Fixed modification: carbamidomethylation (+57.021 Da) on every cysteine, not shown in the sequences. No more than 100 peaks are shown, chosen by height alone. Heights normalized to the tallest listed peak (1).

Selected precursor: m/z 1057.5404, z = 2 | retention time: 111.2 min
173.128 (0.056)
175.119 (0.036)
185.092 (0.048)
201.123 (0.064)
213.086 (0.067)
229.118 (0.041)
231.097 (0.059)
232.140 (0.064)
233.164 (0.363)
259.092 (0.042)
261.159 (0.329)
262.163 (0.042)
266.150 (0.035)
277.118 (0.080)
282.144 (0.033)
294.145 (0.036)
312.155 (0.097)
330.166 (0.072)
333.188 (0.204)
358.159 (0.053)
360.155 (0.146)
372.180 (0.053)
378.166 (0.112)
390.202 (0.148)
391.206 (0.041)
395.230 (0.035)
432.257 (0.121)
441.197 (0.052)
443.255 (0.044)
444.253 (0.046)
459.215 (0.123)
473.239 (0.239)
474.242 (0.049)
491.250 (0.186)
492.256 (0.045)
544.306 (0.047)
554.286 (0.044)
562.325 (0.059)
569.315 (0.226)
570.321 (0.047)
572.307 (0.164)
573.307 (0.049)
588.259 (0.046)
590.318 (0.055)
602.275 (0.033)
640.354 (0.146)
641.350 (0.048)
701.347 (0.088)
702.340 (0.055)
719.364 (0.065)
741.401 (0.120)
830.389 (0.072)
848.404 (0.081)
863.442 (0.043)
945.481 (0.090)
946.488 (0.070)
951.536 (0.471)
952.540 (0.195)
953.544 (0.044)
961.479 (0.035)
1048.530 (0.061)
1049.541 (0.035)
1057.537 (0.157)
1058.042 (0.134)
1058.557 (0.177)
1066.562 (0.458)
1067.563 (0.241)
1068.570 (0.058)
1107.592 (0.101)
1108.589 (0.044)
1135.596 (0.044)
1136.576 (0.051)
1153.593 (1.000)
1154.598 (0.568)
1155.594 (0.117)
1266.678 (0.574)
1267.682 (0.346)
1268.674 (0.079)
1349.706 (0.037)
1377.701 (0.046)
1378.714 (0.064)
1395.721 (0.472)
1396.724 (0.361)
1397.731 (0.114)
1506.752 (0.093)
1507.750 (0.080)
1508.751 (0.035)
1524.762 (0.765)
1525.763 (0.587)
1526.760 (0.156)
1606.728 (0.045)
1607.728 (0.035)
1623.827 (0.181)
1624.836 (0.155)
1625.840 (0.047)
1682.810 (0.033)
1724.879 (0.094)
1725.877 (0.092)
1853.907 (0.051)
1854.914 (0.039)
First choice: LFETVEELSS[+27.9949]PLTAHVTGR
Estimated probability: 90%
Runners-up: none in contention
PTMs: formylation on S10
Calculated monoisotopic mass: 2113.0691 Da
Mass error: -1.4 ppm
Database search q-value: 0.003
From protein: Retinoid isomerohydrolase (RPE65, Q16518)
Species: Homo sapiens
Neutral mass: 2113.066 Da
Order not shown by the fragments: L1-F2, P11-L12
Labelled peaks: 173.128 (int. TV-CO); 175.119 (y_1); 185.092 (int. S[+27.9949]P-CO); 201.123 (int. TV); 213.086 (int. S[+27.9949]P); 229.118 (int. VE); 231.097 (int. ET); 232.140 (y_2); 233.164 (a_2); 259.092 (int. EE); 261.159 (b_2); 262.163 (b_2 isotope); 277.118 (int. FE); 312.155 (int. ETV-H2O); 330.166 (int. ETV); 333.188 (y_3); 358.159 (int. VEE); 360.155 (int. FET-H2O); 378.166 (int. FET); 390.202 (b_3); 391.206 (b_3 isotope); 432.257 (y_4); 473.239 (b_4-H2O); 474.242 (b_4-H2O isotope); 491.250 (b_4); 492.256 (b_4 isotope); 562.325 (a_5); 569.315 (y_5); 570.321 (y_5 isotope); 572.307 (b_5-H2O); 573.307 (b_5-H2O isotope); 590.318 (b_5); 640.354 (y_6); 701.347 (b_6-H2O); 719.364 (b_6); 741.401 (y_7); 830.389 (b_7-H2O); 848.404 (b_7); 951.536 (y_9); 952.540 (y_9 isotope); 953.544 (y_9 2nd isotope); 961.479 (b_8); 1048.530 (b_9); 1049.541 (b_9 isotope); 1057.537 (precursor^2); 1058.042 (precursor^2 isotope); 1066.562 (y_10); 1067.563 (y_10 isotope); 1068.570 (y_10 2nd isotope); 1135.596 (y_11-H2O); 1136.576 (y_11-NH3); 1153.593 (y_11); 1154.598 (y_11 isotope); 1155.594 (y_11 2nd isotope); 1266.678 (y_12); 1267.682 (y_12 isotope); 1268.674 (y_12 2nd isotope); 1377.701 (y_13-H2O); 1378.714 (y_13-H2O isotope); 1395.721 (y_13); 1396.724 (y_13 isotope); 1397.731 (y_13 2nd isotope); 1506.752 (y_14-H2O); 1507.750 (y_14-H2O isotope); 1508.751 (y_14-H2O 2nd isotope); 1524.762 (y_14); 1525.763 (y_14 isotope); 1526.760 (y_14 2nd isotope); 1623.827 (y_15); 1624.836 (y_15 isotope); 1625.840 (y_15 2nd isotope); 1682.810 (b_15); 1724.879 (y_16); 1725.877 (y_16 isotope); 1853.907 (y_17); 1854.914 (y_17 isotope)

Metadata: Organism(s): Homo sapiens. The sample: material: retinal pigment epithelium, organelle-enriched fraction; clinical group: no AMD (Minnesota Grading System stage 1). The protease here was trypsin. The measurements were made on Orbitrap Fusion Lumos.